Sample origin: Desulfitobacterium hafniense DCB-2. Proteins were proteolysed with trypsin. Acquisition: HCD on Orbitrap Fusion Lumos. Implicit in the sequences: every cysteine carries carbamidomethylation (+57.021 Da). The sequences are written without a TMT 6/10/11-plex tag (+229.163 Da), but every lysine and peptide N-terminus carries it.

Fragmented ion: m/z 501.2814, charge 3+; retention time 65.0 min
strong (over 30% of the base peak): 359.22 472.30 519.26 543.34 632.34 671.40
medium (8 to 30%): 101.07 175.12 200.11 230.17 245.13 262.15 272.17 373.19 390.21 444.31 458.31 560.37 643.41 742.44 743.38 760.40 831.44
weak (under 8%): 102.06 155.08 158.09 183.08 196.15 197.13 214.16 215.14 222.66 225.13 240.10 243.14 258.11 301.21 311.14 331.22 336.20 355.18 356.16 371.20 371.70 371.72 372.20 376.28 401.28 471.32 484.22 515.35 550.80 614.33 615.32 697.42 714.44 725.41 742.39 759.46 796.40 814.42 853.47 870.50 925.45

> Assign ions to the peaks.
y1 +R 175.12, y2 +S 262.15, y3 +Q 390.21, y4 +E 519.26, y5 +L 632.34, y6 +Q 760.40, y7 +A 831.44, b1 +E 359.22, b2 +I 472.30, b3 +A 543.34, b4 +Q 671.40, b5 +A 742.44, b6 +Q 870.50, y1-NH3 158.09, y2-NH3 245.13, y3-H2O 372.20, y3-NH3 373.19, y5-H2O 614.33, y5-NH3 615.32, y6-H2O 742.39, y6-NH3 743.38, y6-H2O^2+ 371.70, y7-NH3 814.42, b5-NH3 725.41, b6-NH3 853.47, a1 331.22, a2 444.31, a3 515.35, a4 643.41, a5 714.44, AQ internal 200.11, LE-CO internal 215.14, LE-H2O internal 225.13, EQ-H2O internal 240.10, LE internal 243.14, EQ internal 258.11, QLE internal 371.20, immonium Q 101.07, immonium E 102.06, intact tag 230.17

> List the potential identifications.
EIAQAQLEQSR (confident, 99%)

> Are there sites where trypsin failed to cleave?
Missed cleavages: none.

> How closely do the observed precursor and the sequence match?
Since the calculated m/z is 501.2772, the error works out to +8.3 ppm.

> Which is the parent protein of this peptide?
Valine--tRNA ligase (valS, B8FVG4), residues 825 to 835.

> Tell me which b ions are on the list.
b1, b2, b3, b4, b5 and b6.